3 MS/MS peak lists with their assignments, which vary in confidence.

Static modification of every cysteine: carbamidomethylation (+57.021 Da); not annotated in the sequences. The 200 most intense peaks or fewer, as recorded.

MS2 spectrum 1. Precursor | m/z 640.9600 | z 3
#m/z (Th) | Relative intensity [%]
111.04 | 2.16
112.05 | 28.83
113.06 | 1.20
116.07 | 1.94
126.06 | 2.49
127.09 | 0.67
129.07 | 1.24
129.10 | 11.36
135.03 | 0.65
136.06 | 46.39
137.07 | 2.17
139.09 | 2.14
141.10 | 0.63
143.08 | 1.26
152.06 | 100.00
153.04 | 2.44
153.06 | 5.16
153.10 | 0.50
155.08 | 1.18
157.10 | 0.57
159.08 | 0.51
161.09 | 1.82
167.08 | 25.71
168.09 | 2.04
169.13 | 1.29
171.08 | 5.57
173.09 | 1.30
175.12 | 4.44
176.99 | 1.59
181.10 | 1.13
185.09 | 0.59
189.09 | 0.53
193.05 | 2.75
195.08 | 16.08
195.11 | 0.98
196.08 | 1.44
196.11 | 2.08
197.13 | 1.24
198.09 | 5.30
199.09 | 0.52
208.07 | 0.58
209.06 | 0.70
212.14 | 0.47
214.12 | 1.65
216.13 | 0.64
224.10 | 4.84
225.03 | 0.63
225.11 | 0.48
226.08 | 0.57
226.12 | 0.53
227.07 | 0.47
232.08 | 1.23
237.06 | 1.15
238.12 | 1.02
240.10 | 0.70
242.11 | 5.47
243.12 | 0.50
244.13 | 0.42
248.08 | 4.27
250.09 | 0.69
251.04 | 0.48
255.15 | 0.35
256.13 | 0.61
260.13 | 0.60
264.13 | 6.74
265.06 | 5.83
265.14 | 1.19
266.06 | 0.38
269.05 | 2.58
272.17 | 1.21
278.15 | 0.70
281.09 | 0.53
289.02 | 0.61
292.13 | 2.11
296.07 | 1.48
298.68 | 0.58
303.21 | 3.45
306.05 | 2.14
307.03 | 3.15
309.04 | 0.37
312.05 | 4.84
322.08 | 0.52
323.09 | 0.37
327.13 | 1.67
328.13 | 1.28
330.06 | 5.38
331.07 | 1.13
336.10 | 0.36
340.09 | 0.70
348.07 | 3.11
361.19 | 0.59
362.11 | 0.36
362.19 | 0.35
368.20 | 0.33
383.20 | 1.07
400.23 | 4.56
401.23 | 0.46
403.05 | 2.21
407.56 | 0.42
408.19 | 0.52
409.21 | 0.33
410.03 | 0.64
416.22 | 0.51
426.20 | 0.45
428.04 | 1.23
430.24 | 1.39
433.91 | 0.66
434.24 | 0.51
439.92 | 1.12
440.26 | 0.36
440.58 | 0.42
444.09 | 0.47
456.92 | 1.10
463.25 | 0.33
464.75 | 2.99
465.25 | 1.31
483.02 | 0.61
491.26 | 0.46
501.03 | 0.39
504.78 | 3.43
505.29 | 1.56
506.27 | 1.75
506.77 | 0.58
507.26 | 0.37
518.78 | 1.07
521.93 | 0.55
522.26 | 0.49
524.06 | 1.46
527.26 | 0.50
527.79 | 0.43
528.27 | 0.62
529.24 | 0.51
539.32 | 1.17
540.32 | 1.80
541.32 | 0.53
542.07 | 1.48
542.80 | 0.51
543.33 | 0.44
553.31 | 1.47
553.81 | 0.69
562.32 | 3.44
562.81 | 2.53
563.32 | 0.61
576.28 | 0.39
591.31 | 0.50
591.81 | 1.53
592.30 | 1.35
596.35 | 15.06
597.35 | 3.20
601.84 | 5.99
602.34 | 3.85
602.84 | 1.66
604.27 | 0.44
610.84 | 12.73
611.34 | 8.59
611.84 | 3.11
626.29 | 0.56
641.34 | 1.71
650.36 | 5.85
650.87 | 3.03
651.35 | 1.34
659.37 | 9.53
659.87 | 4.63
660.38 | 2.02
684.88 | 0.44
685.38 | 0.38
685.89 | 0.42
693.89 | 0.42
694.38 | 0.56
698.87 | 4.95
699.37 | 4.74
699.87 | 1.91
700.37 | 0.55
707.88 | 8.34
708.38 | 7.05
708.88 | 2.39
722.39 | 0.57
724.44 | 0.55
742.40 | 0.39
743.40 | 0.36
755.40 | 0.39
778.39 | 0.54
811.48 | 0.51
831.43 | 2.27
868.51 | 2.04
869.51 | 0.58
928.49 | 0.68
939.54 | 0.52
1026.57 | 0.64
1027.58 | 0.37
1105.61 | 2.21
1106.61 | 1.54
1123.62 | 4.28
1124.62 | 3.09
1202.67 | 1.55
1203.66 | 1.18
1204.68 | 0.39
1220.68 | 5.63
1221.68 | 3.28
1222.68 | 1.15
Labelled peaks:
y1 +R 175.12
y3 +PQ 400.23
y5 +PV 596.35
y5(2+) 298.68
y6 +K 724.44
y7 +S 811.48
y8 +G 868.51
y9 +A 939.54
y10 +S 1026.57
y11 +P 1123.62
y11(2+) 562.32
y12 +P 1220.68
y12(2+) 610.84
y13(2+) +P 659.37
b2 +S[+79.9663]T 269.05
b3 +A 340.09
y3-NH3 383.20
y10-H2O(2+) 504.78
y11-H2O 1105.61
y11-H2O(2+) 553.31
y12-H2O 1202.67
y12-H2O(2+) 601.84
y13-H2O(2+) 650.36
y14-H3PO4(2+) 693.89
y15-H3PO4(2+) 742.40
b2-H3PO4 171.08
b2-H2O 251.04
b3-H3PO4 242.11
b3-H2O 322.08
int PSA-H2O 238.12
int PSA 256.13
int APS[+79.9663] 336.10
int PS[+79.9663]P 362.11
b3-H3PO4 iso1 243.12
y3 iso1 401.23
y10-H2O(2+) iso1 505.29
y11-H2O(2+) iso1 553.81
y5 iso1 597.35
y12-H2O(2+) iso1 602.34
y12-H2O(2+) iso2 602.84
y12(2+) iso1 611.34
y12(2+) iso2 611.84
y13-H2O(2+) iso1 650.87
y13(2+) iso1 659.87
y8 iso1 869.51
y11-H2O iso1 1106.61
y11 iso1 1124.62
y12-H2O iso1 1203.66
y12-H2O iso2 1204.68
y12 iso1 1221.68
y12 iso2 1222.68
Possible peptides:
1. S[+79.9663]TAPS[+79.9663]PPPSAGSKPVPQR (0.55)
2. ST[+79.9663]APS[+79.9663]PPPSAGSKPVPQR (0.40)
The peaks do not settle the modification site.
From protein: non-specific serine/threonine protein kinase (stk-5, Q7SBJ1)
Protein positions: 95-112

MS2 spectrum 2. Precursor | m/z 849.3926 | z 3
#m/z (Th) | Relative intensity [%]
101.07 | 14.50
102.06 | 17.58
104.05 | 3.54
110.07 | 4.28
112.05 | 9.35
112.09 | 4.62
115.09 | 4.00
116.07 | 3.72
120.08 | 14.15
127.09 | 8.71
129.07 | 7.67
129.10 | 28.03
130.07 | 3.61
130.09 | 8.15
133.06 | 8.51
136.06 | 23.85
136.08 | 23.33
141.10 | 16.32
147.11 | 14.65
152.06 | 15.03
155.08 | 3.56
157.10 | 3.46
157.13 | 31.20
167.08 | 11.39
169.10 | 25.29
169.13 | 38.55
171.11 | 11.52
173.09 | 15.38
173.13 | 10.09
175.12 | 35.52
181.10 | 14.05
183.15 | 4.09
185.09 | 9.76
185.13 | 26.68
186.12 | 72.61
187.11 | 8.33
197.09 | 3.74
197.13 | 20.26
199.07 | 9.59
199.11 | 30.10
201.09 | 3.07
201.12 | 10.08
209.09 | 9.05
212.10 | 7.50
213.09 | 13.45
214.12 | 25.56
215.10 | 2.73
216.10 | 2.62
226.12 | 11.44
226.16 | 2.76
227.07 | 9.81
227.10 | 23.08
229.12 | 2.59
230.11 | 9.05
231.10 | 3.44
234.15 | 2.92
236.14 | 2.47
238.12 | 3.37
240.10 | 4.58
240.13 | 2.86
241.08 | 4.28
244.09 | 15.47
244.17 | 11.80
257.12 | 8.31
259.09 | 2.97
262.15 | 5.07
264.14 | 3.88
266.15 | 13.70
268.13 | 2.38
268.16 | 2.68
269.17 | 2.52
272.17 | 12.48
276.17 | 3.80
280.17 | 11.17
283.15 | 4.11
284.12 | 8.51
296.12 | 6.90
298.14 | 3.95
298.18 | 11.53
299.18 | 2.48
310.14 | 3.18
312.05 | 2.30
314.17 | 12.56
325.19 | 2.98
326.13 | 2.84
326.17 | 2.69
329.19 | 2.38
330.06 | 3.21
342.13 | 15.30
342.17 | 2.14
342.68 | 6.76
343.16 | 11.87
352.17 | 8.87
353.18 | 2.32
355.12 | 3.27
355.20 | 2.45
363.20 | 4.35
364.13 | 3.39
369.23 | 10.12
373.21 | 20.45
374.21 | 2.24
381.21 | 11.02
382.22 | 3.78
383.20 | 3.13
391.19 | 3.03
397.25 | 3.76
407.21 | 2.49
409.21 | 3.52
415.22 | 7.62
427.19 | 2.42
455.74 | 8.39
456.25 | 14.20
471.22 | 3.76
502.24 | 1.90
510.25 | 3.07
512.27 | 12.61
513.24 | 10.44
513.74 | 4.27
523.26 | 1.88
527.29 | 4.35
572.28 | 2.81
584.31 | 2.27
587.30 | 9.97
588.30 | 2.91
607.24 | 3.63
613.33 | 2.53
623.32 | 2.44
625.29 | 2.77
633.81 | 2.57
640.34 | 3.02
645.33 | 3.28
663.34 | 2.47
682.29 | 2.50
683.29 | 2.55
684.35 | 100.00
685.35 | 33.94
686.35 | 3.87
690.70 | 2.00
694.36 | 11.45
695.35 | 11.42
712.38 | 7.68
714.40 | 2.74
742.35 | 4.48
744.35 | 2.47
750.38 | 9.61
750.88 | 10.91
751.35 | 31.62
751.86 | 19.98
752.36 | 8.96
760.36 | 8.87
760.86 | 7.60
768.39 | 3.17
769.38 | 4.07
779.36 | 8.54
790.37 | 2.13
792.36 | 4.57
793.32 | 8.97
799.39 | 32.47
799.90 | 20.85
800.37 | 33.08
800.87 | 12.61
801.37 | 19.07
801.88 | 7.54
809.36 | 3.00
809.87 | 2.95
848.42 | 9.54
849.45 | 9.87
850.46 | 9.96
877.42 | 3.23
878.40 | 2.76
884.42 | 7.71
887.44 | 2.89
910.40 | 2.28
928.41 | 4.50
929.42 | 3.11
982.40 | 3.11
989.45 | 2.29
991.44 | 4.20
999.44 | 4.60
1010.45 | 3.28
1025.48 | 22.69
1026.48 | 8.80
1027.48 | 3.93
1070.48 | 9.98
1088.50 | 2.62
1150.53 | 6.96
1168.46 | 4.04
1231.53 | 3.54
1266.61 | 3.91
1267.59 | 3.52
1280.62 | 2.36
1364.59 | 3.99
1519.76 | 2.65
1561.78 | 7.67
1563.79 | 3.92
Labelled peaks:
y1 +K 147.11
y3 +PE 373.21
y3(2+) 187.11
y6 +GAT[+79.9663] 682.29
y9 +GDQ 982.40
y11 +AD 1168.46
y13 +PV 1364.59
b2 +AL 185.13
b3 +E 314.17
b4 +T 415.22
b5 +P 512.27
b6 +T 613.33
b7 +V 712.38
y1-H2O 129.10
y1-NH3 130.09
y2-NH3(2+) 130.07
y3-H2O 355.20
y4-H3PO4 456.25
y5-H3PO4 527.29
y5-H2O 607.24
y6-H3PO4 584.31
y7-NH3 793.32
y9-H3PO4 884.42
y10-H3PO4 999.44
y11-H3PO4 1070.48
y13-H3PO4 1266.61
y13-H3PO4(2+) 633.81
a2 157.13
immonium Q 101.07
immonium E 102.06
y3 iso1 374.21
Possible peptides:
1. ALETPTVVDQQPVADGDQGAT[+79.9663]PEK (0.90)
Mods: phosphorylation on T21
From protein: Uncharacterized protein (NCU04665, Q1K6F7)
Protein positions: 192-215

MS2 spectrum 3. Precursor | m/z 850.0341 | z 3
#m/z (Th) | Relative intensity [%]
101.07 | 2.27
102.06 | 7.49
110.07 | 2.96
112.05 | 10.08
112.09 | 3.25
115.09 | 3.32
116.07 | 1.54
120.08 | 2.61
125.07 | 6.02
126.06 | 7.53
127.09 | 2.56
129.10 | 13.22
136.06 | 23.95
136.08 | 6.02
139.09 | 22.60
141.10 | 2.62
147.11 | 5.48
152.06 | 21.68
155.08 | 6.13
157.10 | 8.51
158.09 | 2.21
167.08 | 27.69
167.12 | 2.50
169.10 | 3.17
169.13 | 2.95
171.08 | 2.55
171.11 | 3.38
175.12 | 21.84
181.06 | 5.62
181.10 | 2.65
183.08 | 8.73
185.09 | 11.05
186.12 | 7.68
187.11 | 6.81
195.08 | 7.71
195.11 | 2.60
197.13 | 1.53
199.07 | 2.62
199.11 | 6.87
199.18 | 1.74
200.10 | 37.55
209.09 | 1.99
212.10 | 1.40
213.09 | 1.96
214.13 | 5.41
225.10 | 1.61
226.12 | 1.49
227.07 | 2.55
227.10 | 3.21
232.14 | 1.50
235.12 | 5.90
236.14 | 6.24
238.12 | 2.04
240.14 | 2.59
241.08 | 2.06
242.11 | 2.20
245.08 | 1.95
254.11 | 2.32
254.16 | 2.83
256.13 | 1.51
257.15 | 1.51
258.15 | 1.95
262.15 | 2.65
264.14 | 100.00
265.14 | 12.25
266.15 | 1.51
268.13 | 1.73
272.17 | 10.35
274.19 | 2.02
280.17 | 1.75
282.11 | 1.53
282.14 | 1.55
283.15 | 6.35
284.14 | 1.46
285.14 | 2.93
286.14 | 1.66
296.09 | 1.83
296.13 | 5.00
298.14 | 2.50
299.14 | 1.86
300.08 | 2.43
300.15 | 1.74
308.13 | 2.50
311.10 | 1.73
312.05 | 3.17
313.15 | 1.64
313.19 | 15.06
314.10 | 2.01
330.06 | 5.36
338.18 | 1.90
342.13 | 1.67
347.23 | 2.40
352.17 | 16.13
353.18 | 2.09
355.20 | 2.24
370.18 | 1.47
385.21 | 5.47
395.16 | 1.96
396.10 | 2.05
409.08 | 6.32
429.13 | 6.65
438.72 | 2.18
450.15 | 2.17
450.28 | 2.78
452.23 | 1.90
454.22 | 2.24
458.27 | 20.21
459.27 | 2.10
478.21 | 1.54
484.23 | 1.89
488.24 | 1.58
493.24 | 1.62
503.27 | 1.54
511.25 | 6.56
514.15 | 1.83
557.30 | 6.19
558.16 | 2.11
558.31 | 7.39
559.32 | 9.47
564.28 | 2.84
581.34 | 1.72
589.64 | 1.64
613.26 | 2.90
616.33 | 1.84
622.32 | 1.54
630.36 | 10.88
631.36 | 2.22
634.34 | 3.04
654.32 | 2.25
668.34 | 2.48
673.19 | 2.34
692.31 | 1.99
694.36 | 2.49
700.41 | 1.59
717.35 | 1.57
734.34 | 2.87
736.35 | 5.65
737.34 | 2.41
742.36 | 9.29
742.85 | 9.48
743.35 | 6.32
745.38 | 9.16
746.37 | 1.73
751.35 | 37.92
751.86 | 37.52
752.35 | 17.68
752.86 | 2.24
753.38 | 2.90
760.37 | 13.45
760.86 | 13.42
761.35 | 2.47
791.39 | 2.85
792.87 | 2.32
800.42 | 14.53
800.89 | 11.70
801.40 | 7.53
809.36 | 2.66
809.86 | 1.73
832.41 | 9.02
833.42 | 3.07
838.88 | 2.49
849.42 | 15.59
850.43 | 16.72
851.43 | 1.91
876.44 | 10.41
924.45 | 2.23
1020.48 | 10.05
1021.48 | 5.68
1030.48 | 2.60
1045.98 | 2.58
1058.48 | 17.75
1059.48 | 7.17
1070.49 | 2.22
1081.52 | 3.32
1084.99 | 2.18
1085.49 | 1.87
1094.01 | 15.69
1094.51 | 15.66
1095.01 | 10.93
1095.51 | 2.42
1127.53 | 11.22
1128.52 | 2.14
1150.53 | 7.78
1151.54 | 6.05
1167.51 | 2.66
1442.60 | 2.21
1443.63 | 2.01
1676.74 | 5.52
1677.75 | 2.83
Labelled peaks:
y1 +R 175.12
y2 +G 232.14
y5 +QQQ 616.33
y7 +PY 876.44
y7(2+) 438.72
y9 +GS 1020.48
y15 1676.74
y15(2+) 838.88
y20(2+) 1094.01
y1-NH3 158.09
y2-H2O 214.13
y5-NH3(2+) 300.15
y20-H2O(2+) 1084.99
b2-H3PO4 167.08
b3-H3PO4 264.14
b20-H3PO4(2+) 1045.98
int GSP 242.11
int PTS-H2O 268.13
int PTS 286.14
int SGY 308.13
int SQP 313.15
int PPTSQ 511.25
immonium Q 101.07
immonium H 110.07
immonium R-NH3 112.09
immonium Y 136.08
b3-H3PO4 iso1 265.14
y9 iso1 1021.48
y20-H2O(2+) iso1 1085.49
y20(2+) iso1 1094.51
y20(2+) iso2 1095.01
y20(2+) iso3 1095.51
y15 iso1 1677.75
Possible peptides:
1. S[+79.9663]PPPPTSQPHSGYDGSPYQQQGR (0.90)
Mods: phosphorylation on S1
From protein: Protein YIF1 (yif1, Q7SI28)
Protein positions: 28-50

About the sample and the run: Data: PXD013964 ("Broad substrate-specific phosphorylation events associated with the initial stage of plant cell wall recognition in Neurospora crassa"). Material from Neurospora crassa was analysed. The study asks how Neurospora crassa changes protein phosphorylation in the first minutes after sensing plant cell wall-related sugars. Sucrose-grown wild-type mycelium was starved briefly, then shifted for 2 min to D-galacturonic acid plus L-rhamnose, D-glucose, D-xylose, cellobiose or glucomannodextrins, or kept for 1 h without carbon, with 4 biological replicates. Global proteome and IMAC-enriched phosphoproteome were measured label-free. The digest was prepared with trypsin. The experiment used Q Exactive as its mass spectrometer.